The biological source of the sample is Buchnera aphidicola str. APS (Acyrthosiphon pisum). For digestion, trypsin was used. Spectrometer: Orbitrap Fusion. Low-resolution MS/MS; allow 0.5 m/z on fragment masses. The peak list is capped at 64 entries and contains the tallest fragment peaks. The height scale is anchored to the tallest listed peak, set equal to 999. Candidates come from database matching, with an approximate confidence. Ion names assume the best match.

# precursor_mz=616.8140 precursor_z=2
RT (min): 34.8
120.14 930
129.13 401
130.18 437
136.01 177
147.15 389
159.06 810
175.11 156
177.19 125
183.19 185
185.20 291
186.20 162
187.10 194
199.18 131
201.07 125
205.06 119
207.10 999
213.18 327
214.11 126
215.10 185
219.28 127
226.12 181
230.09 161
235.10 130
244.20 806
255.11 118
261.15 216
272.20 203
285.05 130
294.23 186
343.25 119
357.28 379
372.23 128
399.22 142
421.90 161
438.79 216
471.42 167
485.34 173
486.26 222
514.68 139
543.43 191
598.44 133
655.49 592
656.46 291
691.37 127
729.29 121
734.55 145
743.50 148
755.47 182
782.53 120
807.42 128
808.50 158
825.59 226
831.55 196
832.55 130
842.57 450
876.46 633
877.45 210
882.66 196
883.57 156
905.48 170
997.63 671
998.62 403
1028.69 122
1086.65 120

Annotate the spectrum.
147.15,y1 +K
357.28,y3 +PL
471.42,y4 +N
755.47,y6 +HF
842.57,y7 +S
421.90,y7++
1028.69,y8 +W
543.43,y9++ +G
205.06,b2 +FG
876.46,b7
1086.65,b9 +PL
129.13,y1-H2O
187.10,b2-H2O
177.19,a2
159.06,immonium W
877.45,b7 isotope

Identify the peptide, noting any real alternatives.
FGWSHFNPLK
How sure: 99%

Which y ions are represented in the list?
y1, y3, y4, y6, y7, y8 and y9.

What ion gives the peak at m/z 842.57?
Identity of m/z 842.57: y7 - the last 7 residues (SHFNPLK), charge 1+.

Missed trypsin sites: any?
The peptide contains none.

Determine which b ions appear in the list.
b2, b7 and b9.